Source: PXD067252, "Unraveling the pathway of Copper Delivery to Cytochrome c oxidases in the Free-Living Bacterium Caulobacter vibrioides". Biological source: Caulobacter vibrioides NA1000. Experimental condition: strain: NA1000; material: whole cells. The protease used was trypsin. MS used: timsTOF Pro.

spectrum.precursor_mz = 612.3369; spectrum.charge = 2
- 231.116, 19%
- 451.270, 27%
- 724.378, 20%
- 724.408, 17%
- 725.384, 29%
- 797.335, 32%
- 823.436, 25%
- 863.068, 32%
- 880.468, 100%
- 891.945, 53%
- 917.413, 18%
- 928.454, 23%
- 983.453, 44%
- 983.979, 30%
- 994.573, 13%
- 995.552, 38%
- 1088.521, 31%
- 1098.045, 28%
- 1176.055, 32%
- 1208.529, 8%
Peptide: VMLGVWSYLR - 0.99
Mass error: +4.9 ppm; Species: Caulobacter vibrioides
Fragment annotation:
mz,ion
231.12,b(2)
451.27,y(3)
724.38,y(5)
880.47,y(7)